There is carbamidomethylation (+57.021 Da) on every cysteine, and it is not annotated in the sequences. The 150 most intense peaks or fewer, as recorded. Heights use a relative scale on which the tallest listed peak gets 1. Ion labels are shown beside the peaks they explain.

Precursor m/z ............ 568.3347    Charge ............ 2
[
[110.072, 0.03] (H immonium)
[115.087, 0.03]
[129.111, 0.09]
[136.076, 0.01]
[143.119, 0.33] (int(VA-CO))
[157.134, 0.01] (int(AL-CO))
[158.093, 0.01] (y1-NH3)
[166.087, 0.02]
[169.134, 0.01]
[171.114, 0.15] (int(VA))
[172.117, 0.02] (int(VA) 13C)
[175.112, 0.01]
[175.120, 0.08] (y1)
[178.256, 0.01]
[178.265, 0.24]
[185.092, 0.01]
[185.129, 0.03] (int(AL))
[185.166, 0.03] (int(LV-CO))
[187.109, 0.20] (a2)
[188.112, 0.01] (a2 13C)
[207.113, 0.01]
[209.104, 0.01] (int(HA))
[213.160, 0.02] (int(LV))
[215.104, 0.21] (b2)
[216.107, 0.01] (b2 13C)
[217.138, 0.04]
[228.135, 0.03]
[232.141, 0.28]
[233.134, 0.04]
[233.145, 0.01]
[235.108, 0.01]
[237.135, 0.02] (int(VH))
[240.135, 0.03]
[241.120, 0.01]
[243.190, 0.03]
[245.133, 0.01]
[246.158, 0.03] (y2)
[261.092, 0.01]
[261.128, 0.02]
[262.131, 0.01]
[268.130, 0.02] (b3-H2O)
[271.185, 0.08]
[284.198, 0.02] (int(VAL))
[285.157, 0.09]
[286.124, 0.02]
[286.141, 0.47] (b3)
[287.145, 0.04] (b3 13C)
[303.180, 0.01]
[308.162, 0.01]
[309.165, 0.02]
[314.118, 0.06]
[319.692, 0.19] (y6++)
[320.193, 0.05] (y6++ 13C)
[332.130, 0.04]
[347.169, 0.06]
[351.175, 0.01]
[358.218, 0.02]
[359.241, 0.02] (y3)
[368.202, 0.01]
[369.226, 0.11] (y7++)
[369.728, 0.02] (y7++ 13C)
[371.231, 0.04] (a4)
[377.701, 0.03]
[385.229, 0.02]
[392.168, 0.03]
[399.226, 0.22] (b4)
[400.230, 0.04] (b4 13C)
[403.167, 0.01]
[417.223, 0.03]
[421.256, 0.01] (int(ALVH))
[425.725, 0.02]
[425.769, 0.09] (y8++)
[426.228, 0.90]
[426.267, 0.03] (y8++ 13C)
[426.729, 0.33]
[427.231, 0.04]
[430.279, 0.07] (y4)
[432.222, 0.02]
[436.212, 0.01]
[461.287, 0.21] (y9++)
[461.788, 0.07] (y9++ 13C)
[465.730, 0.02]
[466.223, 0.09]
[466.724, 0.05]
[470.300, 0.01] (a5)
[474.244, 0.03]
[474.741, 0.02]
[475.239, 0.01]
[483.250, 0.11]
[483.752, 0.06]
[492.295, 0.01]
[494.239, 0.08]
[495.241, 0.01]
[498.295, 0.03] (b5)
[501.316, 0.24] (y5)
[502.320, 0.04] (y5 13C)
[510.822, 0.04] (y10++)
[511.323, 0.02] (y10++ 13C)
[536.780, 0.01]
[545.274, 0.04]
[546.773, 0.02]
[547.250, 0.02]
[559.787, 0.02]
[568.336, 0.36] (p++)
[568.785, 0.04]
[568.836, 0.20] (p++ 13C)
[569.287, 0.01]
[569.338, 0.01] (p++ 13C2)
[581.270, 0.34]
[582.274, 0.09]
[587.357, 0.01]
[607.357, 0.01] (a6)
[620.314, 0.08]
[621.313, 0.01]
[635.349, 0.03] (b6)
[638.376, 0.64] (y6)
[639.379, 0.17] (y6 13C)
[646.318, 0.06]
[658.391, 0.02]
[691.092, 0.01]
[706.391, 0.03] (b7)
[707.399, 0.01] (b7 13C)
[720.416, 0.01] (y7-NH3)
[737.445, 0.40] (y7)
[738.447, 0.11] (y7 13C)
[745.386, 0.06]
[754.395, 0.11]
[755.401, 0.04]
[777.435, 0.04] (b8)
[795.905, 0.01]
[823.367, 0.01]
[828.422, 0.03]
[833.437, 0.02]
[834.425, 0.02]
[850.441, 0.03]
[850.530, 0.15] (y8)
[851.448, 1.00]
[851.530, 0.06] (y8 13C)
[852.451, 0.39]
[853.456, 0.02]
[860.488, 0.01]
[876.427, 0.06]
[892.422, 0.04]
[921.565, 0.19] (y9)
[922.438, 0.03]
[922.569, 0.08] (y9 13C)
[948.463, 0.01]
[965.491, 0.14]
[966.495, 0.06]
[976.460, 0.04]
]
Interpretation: DVALVHAAIAR (prob. 99%)
Chemical formula: C50H86N16O14
Bond coverage: 10 of 10
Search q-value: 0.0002
Protein: Hydroxypyruvate reductase protein (ttuD, Q2K997)
Location: 285-295
Organism: Rhizobium etli
Probable second peptide in the scan: M(ox)IMVVDEAGR, 2+, precursor 568.78. Ions: 232.141 -> y2, 261.128 -> b2, 303.180 -> y3, 392.168 -> b3, 432.222 -> y4, 547.250 -> y5, 646.318 -> y6, 745.386 -> y7, 876.427 -> y8

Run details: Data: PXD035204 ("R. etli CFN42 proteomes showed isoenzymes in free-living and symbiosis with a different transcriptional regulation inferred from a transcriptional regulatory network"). The sample was taken from Rhizobium etli CFN 42. Protein digestion was performed with trypsin. Instrument = LTQ; fragmentation = HCD.